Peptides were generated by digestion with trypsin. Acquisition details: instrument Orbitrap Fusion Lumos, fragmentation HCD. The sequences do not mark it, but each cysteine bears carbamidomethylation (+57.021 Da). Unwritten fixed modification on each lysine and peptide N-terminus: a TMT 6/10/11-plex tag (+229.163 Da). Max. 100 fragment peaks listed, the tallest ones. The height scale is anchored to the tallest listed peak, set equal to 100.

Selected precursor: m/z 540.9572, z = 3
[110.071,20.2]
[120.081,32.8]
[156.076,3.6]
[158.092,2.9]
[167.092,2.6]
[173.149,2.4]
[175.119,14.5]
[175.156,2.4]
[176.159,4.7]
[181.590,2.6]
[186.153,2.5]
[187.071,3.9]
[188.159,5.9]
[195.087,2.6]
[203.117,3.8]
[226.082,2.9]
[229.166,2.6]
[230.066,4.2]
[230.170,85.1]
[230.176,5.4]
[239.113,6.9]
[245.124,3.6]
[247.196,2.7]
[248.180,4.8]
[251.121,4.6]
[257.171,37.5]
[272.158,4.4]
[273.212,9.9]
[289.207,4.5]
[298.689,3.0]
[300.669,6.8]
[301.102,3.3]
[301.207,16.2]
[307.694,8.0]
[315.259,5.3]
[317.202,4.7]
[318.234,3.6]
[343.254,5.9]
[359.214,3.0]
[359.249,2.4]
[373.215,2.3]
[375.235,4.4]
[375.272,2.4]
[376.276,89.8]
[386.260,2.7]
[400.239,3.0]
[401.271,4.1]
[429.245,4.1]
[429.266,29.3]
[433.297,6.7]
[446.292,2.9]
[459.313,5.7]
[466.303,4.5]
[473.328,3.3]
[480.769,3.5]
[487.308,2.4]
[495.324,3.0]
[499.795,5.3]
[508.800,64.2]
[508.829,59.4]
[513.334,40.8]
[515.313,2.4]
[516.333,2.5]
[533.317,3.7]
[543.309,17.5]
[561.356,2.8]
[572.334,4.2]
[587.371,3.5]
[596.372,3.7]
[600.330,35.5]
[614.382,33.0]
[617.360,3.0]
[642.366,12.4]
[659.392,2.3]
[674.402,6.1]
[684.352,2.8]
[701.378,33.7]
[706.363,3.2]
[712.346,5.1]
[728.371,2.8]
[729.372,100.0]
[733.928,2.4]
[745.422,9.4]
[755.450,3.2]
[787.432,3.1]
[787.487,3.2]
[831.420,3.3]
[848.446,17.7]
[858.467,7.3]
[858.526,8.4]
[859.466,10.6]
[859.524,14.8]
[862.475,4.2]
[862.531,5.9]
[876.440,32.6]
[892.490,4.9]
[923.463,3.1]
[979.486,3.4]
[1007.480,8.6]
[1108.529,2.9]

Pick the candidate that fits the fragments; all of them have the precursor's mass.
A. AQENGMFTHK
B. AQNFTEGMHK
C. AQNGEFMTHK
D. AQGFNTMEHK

Pick C, AQNGEFMTHK. b and y ions with a match: 11 for A, 7 for B, 16 for C and 9 for D.

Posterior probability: 99%
Peak assignments:
m/z 376.276: y1
m/z 513.334: y2
m/z 257.171: y2++
m/z 614.382: y3
m/z 307.694: y3++
m/z 745.422: y4
m/z 373.215: y4++
m/z 892.490: y5
m/z 301.207: b1
m/z 429.266: b2
m/z 543.309: b3
m/z 600.330: b4
m/z 729.372: b5
m/z 876.440: b6
m/z 1007.480: b7
m/z 1108.529: b8
m/z 359.249: y1-NH3
m/z 495.324: y2-H2O
m/z 596.372: y3-H2O
m/z 298.689: y3-H2O++
m/z 712.346: b5-NH3
m/z 273.212: a1
m/z 401.271: a2
m/z 515.313: a3
m/z 572.334: a4
m/z 701.378: a5
m/z 848.446: a6
m/z 979.486: a7
m/z 187.071: GE internal
m/z 239.113: TH internal
m/z 110.071: immonium H
m/z 120.081: immonium F
m/z 230.170: tag ion